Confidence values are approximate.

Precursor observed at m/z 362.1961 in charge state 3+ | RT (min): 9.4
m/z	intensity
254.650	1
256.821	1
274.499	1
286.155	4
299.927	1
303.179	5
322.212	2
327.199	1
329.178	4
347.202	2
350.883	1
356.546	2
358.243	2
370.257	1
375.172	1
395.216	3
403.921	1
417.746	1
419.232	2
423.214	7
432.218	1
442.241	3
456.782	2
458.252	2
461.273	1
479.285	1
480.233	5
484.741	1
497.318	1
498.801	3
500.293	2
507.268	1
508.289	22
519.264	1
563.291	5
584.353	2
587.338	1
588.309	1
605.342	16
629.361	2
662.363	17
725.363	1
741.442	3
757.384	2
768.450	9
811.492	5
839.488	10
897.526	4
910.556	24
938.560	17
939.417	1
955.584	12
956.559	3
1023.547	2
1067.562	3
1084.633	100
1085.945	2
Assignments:
508.289	y4+
254.650	y4++
605.342	y5+
303.179	y5++
662.363	y6+
286.155	b2+
423.214	b3+
480.233	b4+
587.338	y5-H2O+
588.309	y5-NH3+
432.218	b7-NH3++
395.216	a3+
458.252	int(GPFR)
Interpretation: REHGPFRSV
Chance of being right: 99%
Mods: none; Elemental formula: C47H73N17O13; Theoretical neutral mass: 1083.5574 Da; Explained intensity: 26%; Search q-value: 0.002; Protein: Endonuclease/exonuclease/phosphatase family domain-containing protein 1 (EEPD1, Q7L9B9); Location: 166-174; Taxon: Homo sapiens; Neutral mass: 1083.566 Da; Order not fixed by the main ion series: R1-E2, F6-V9

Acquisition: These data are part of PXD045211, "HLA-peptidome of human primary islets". The sample was obtained from Homo sapiens. Conditions of this sample: material: pancreatic islets; clinical group: non-diabetic donor; treatment: none (untreated); extract: HLA class I-bound peptides (W6/32 immunoprecipitation). Proteolytic digestion was not part of the sample preparation. Acquisition was done on timsTOF SCP.